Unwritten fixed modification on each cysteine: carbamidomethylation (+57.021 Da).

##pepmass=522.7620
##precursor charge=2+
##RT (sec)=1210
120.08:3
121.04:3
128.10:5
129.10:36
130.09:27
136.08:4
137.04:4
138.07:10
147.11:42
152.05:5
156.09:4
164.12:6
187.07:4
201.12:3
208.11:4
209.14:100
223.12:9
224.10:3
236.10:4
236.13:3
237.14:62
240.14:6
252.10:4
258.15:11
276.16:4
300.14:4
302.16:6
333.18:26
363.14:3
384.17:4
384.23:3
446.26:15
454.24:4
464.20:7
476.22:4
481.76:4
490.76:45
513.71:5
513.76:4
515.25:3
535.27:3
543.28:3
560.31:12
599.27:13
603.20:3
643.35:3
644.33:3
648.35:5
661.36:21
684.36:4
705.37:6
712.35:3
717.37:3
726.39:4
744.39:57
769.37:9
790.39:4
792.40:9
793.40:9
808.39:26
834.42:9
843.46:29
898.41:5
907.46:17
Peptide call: HVM[Oxidation]TNLGEK
Estimated confidence: high, 99%
Molecular formula: C43H73N13O15S
Error: +2.4 ppm
Cleavages seen: 8 of 8
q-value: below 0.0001
Observed mass: 1043.509 Da
Stretches of unproven order: none
Peak annotations: [(129.10, "y1-H2O+"), (130.09, "y1-NH3+"), (147.11, "y1+"), (187.07, "int. GE"), (209.14, "a2+"), (237.14, "b2+"), (258.15, "y2-H2O+"), (276.16, "y2+"), (300.14, "b5++"), (333.18, "y3+"), (363.14, "int. M[Oxidation]TN"), (384.17, "b3+"), (446.26, "y4+"), (454.24, "y8++"), (476.22, "int. M[Oxidation]TNL"), (490.76, "p-CH4SO++"), (513.76, "p-H2O++"), (535.27, "b5-CH4SO+"), (543.28, "y5-NH3+"), (560.31, "y5+"), (599.27, "b5+"), (643.35, "y6-H2O+"), (644.33, "y6-NH3+"), (648.35, "b6-CH4SO+"), (661.36, "y6+"), (705.37, "b7-CH4SO+"), (712.35, "b6+"), (744.39, "y7-CH4SO+"), (769.37, "b7+"), (790.39, "y7-H2O+"), (808.39, "y7+"), (834.42, "b8-CH4SO+"), (843.46, "y8-CH4SO+"), (898.41, "b8+"), (907.46, "y8+")]

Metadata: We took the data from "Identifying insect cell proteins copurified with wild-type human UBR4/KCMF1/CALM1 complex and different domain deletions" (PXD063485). Biological source: Trichoplusia ni. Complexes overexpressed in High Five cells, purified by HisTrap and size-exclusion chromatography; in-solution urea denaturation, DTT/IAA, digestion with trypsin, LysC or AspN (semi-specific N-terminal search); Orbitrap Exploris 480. Experimental condition: strain: High Five cells; material: purified recombinant human UBR4/KCMF1/CALM1 complex with copurified insect proteins; extract: HisTrap affinity and size-exclusion purification. The protein sample was treated with trypsin for digestion. Tandem mass spectra were obtained on Orbitrap Exploris 480 by means of HCD fragmentation.